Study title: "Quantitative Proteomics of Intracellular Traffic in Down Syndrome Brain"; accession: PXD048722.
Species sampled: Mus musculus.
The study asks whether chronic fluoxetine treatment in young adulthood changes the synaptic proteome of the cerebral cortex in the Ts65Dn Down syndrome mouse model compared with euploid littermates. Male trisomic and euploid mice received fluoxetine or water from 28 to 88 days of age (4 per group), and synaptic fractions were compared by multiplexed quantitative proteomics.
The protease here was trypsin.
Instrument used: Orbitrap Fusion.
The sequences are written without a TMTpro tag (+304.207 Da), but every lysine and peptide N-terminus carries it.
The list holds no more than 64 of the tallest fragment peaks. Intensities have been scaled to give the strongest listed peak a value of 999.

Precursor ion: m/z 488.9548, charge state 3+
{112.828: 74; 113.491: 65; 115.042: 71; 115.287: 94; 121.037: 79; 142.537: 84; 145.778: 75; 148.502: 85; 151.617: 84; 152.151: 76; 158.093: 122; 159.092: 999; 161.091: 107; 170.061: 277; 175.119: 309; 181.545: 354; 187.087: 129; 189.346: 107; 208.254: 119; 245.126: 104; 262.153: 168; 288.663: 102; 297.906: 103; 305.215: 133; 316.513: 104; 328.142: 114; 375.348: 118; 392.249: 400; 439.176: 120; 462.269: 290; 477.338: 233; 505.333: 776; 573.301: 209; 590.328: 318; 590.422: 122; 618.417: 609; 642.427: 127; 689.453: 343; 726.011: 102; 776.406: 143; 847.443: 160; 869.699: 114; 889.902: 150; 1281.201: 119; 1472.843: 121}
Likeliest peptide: SLLAWQSLSR, 0.99
Calculated monoisotopic mass: 1463.8421 Da | Bonds covered: 8 of 9 | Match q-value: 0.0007 | Species: Mus musculus | Order not fixed by the main ion series: S7-L8
Peak identities:
175.12: y1 +R
262.15: y2 +S
462.27: y4 +SL
590.33: y5 +Q
776.41: y6 +W
847.44: y7 +A
392.25: b1 +S
505.33: b2 +L
618.42: b3 +L
689.45: b4 +A
158.09: y1-NH3
245.13: y2-NH3
573.30: y5-NH3
477.34: a2
590.42: a3
159.09: imm W
305.22: tag ion